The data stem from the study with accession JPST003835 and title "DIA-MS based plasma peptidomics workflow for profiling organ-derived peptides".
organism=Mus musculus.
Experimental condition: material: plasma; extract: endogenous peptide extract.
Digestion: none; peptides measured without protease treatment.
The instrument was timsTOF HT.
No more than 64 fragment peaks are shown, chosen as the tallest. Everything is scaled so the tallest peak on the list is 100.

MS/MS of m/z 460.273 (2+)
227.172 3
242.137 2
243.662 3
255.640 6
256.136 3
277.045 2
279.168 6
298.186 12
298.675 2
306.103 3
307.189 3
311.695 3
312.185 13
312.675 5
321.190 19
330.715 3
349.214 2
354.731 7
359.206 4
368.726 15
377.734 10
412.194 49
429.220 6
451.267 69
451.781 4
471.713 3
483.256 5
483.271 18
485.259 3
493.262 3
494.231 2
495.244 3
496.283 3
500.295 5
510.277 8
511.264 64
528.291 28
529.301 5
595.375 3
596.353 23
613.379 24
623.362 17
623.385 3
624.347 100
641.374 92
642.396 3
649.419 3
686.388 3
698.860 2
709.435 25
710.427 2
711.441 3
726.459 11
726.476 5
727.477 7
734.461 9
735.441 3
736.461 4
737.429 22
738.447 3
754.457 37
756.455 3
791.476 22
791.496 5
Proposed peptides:
  QGSRVLIF (99%)
PTMs: none | Formula: C42H70N12O11 | Calculated monoisotopic mass: 918.5287 Da | Share of listed intensity explained: 76% | Bonds covered: 6 of 7 | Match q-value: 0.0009
Interpreted peaks:
227.172 3 ?
242.137 2 ?
243.662 3 ?
255.640 6 b5-H2O++
256.136 3 b5-NH3++
277.045 2 ?
279.168 6 y2
298.186 12 ?
298.675 2 ?
306.103 3 ?
307.189 3 ?
311.695 3 ?
312.185 13 b6-H2O++
312.675 5 b6-NH3++
321.190 19 b6++
330.715 3 ?
349.214 2 ?
354.731 7 ?
359.206 4 ?
368.726 15 b7-H2O++
377.734 10 b7++
412.194 49 b4-NH3
429.220 6 b4
451.267 69 parent-H2O++
451.781 4 ?
471.713 3 ?
483.256 5 ?
483.271 18 ?
485.259 3 ?
493.262 3 ?
494.231 2 ?
495.244 3 ?
496.283 3 ?
500.295 5 a5
510.277 8 b5-H2O
511.264 64 b5-NH3
528.291 28 b5
529.301 5 ?
595.375 3 ?
596.353 23 ?
613.379 24 a6
623.362 17 b6-H2O
623.385 3 ?
624.347 100 b6-NH3
641.374 92 b6
642.396 3 ?
649.419 3 ?
686.388 3 ?
698.860 2 ?
709.435 25 ?
710.427 2 ?
711.441 3 ?
726.459 11 a7
726.476 5 ?
727.477 7 ?
734.461 9 y6
735.441 3 ?
736.461 4 ?
737.429 22 b7-NH3
738.447 3 ?
754.457 37 b7
756.455 3 ?
791.476 22 y7
791.496 5 ?